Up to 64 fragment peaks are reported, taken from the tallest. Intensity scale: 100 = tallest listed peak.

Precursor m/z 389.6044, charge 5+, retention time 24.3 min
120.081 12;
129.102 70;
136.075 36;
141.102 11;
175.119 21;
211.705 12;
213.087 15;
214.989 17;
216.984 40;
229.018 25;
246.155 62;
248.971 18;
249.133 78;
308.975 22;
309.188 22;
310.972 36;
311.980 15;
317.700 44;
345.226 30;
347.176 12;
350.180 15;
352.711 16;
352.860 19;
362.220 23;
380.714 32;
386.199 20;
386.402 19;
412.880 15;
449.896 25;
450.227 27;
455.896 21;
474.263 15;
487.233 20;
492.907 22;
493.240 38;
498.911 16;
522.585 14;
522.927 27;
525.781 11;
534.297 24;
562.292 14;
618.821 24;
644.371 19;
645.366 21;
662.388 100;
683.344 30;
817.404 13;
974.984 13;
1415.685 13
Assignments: 175.119 is y1, 246.155 is y2, 345.226 is y3, 474.263 is y4, 525.781 is y8(2+), 618.821 is y10(2+), 412.880 is y10(3+), 683.344 is y11(2+), 455.896 is y11(3+), 498.911 is y12(3+), 522.585 is y13(3+), 249.133 is b2-NH3, 362.220 is b3-NH3, 562.292 is b5-NH3, 386.199 is precursor-NH3(5+), 136.075 is imm. Y, 386.402 is precursor-NH3(5+) iso1
Possible peptides:
1. KHIAEEADRKYEEVAR	0.99
Molecular formula: C83H134N26O28
Share of listed intensity explained: 36%
Order taken from the database: K1-I3, A7-D8, R9-E12

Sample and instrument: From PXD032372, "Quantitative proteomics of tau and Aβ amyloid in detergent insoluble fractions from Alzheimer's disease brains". Taxon: Homo sapiens. The protease used was Lys-N. Instrument: Orbitrap Eclipse (fragmentation by HCD).